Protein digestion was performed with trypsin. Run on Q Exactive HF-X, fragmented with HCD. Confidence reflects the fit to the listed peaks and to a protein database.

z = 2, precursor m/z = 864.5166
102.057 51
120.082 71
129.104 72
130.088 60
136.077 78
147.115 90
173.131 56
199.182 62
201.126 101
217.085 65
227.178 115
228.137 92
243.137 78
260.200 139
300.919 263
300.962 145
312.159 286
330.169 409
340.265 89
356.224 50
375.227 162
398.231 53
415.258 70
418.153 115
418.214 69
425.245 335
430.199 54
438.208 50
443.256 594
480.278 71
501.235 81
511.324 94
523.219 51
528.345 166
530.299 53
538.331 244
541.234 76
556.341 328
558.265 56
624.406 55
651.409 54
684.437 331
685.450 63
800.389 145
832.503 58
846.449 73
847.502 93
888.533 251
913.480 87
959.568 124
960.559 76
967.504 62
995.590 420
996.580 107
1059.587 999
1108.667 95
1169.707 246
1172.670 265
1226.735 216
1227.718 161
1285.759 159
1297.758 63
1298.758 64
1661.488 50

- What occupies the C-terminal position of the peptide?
  Residue: lysine (K).

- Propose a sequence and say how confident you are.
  {"ISELLLPDVM(+15.99)LLDLK": "fairly confident"}

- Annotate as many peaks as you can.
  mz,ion
102.057,imm E
129.104,y1-H2O
130.088,y1-NH3
147.115,y1
173.131,a2
199.182,internal LL-CO
201.126,b2
217.085,internal SE
227.178,internal LL
243.137,internal EL
260.200,y2
312.159,b3-H2O
330.169,b3
340.265,internal LLL
356.224,internal ELL
375.227,y3
415.258,a4
425.245,b4-H2O
443.256,b4
528.345,a5
530.299,y9++
538.331,b5-H2O
556.341,b5
651.409,b6-H2O
832.503,precursor-CH4SO++
847.502,y7
995.590,y9-CH4SO
1059.587,y9
1108.667,y10-CH4SO
1172.670,y10
1285.759,y11
Probable second peptide in the scan: DSLNAGPLAGFPLVDLK (2+), giving b4 430.199, b5 501.235, y6 684.437, y8 888.533, y9 959.568, y11 1169.707, y12 1226.735